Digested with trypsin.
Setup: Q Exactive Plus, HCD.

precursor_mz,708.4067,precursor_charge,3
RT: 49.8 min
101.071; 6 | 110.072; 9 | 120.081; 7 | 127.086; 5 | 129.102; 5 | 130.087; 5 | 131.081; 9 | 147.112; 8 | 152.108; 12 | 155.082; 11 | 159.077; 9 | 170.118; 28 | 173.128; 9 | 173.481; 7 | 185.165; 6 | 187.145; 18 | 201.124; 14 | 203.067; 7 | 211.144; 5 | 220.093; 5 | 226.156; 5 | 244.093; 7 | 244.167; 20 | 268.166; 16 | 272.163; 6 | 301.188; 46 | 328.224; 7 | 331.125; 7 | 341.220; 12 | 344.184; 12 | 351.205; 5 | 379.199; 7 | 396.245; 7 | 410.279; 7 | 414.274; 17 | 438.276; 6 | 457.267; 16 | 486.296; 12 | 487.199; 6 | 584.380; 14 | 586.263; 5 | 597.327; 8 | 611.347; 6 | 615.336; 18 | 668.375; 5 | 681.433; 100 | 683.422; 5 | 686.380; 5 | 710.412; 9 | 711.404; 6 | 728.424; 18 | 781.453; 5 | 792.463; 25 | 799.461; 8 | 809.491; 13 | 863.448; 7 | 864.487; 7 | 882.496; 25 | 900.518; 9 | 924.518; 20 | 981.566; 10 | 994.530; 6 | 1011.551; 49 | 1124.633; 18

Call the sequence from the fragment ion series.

The neutral mass of the precursor (m/z 708.4067, 3+) is 2122.198 Da.

y series from the C-terminal end, starting value H2O + H+ (19.018):
y1 147.112: +128.094 = K
y2 244.167: +97.055 = P
y3 301.188: +57.021 = G
y4 414.274: +113.086 = L/I
y6 584.380: +170.106 = a gap that could be A + V, or G + L/I
y7 681.433: +97.053 = P
y8 809.491: +128.058 = Q
y9 924.518: +115.027 = D
y10 1011.551: +87.033 = S
y11 1124.633: +113.082 = L/I
Beyond the last y ion, up to the whole peptide (MH+): 998.57 = an unassigned stretch

b series (read from the N-terminus; start 1.007, a proton):
b2 159.077: +158.070 = a gap that could be A + S, or G + T
b3 272.163: +113.086 = L/I
b? 486.296: +214.133 = a gap that could be L/I + T
b? 615.336: +129.040 = E
b? 728.424: +113.088 = L/I
b? 799.461: +71.037 = A
b? 900.518: +101.057 = T

b 900.518 plus y 1124.633 differs from the neutral mass plus two protons by 99.06 = V

From these steps alone: <158.070>L<214.133>ELATVLSDQP<170.106>LGPK. Any L could be I.

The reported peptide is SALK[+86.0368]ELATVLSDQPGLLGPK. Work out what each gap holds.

158.070 Da is SA, whose residues add up to 158.069.
214.133 Da is K[+86.0368], whose residues add up to 214.132.
170.106 Da is GL, whose residues add up to 170.106.
Total: 2122.189 Da calculated, 2122.198 Da from the precursor.

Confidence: 0.90
Labelled peaks: 147.112 y1, 244.167 y2, 301.188 y3, 414.274 y4, 584.380 y6, 681.433 y7, 341.220 y7++, 809.491 y8, 924.518 y9, 1011.551 y10, 1124.633 y11, 159.077 b2, 272.163 b3, 486.296 b4, 615.336 b5, 728.424 b6, 799.461 b7, 900.518 b8, 129.102 y1-H2O, 130.087 y1-NH3, 226.156 y2-H2O, 792.463 y8-NH3, 994.530 y10-NH3, 597.327 b5-H2O, 710.412 b6-H2O, 711.404 b6-NH3, 781.453 b7-H2O, 882.496 b8-H2O, 981.566 b9-H2O, 131.081 a2, 127.086 int. PG-CO, 155.082 int. PG, 173.128 int. TV-CO, 201.124 int. TV, 203.067 int. SD, 244.093 int. DQ, 268.166 int. PGL, 328.224 int. LK[+86.0368], 331.125 int. SDQ, 344.184 int. K[+86.0368]E, 438.276 int. PGLLG, 457.267 int. LK[+86.0368]E, 101.071 Q immonium